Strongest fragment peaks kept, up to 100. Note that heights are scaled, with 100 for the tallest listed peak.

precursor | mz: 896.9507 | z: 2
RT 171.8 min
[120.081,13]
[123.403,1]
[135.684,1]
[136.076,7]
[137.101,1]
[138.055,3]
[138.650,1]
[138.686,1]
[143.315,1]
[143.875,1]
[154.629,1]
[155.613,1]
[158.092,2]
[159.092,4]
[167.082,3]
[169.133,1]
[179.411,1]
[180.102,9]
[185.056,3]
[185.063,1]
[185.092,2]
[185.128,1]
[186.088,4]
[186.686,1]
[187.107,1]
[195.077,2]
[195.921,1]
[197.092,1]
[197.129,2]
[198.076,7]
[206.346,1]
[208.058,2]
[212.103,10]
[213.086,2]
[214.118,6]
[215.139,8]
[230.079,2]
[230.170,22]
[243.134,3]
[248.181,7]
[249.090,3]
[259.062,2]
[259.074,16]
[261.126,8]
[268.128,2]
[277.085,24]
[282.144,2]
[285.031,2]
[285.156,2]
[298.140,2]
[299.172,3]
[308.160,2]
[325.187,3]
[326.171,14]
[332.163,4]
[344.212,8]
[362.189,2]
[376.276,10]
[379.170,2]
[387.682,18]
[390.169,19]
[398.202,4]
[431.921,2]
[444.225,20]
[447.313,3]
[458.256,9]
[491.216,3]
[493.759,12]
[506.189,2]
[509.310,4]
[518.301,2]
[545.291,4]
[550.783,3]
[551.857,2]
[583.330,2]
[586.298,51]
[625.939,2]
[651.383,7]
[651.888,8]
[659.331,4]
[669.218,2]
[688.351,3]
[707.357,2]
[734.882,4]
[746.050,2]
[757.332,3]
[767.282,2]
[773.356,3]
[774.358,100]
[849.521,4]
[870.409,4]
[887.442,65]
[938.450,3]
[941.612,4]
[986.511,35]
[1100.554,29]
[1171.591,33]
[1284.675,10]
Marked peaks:
362.189 → y_3 +ELT
344.212 → b_1 +[TMT6plex]-N
458.256 → b_2 +N
545.291 → b_3 +S
659.331 → b_4 +N
774.358 → b_5 +D
887.442 → b_6 +I
986.511 → b_7 +V
1100.554 → b_8 +N
1171.591 → b_9 +A
1284.675 → b_10 +I
215.139 → y_2-18
491.216 → y_4-18
757.332 → b_5-17
870.409 → b_6-17
158.092 → int. NA-28
185.128 → int. AI
186.088 → int. NA
214.118 → int. VN
230.079 → int. ND
243.134 → int. EL
249.090 → int. M[Oxidation]E-28
259.074 → int. M[Oxidation]E-18
261.126 → int. IM[Oxidation]
277.085 → int. M[Oxidation]E
285.156 → int. VNA
299.172 → int. NAI
332.163 → int. AIM[Oxidation]
390.169 → int. IM[Oxidation]E
230.170 → tag ion
Potential peptides: {"[TMT6plex]-NNSNDIVNAIM[Oxidation]ELT": "firm, 99%"}
Modifications: a TMT 6/10/11-plex tag on the N-terminus and oxidation on M11; Molecular formula: C71[13C]4H126N19[15N]O28S; Theoretical neutral mass: 1791.8876 Da; Backbone bonds with an ion: 11 of 13; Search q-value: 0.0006; Neutral mass: 1791.887 Da

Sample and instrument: Sample species: Homo sapiens. The protein sample was treated with trypsin for digestion. Fragmentation was carried out by HCD, with Q Exactive as the instrument.